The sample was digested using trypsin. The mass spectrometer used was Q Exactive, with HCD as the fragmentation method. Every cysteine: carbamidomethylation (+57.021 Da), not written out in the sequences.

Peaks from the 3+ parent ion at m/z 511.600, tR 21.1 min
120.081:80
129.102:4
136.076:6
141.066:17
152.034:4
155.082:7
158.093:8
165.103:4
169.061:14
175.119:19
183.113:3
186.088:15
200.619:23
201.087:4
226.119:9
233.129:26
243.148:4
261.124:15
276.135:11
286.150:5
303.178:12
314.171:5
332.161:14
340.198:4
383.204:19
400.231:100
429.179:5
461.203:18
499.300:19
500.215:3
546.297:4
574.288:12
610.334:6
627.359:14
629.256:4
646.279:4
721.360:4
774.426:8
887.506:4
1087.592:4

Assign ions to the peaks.
175.119 [y1], 303.178 [y3], 400.231 [y4], 200.619 [y4^2], 499.300 [y5], 627.359 [y6], 774.426 [y7], 887.506 [y8], 1087.592 [y10], 186.088 [b2], 646.279 [b6], 286.150 [y3-NH3], 383.204 [y4-NH3], 610.334 [y6-NH3], 169.061 [b2-NH3], 429.179 [b4-NH3], 500.215 [b5-NH3], 629.256 [b6-NH3], 158.093 [a2], 155.082 [internal PG], 201.087 [internal AE], 226.119 [internal PGA], 233.129 [internal PY-CO], 261.124 [internal PY], 276.135 [internal FQ], 314.171 [internal AEL], 332.161 [internal PYA], 461.203 [internal PYAE], 574.288 [internal PYAEL], 721.360 [internal PYAELF], 120.081 [immonium F], 136.076 [immonium Y]

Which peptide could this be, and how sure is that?
- ANPYAELFQVPGAR, 0.99

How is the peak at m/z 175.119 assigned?
The m/z 175.119 peak is y1, meaning the last residue (R), charge 1+.

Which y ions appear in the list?
y1, y3, y4, y5, y6, y7, y8 and y10.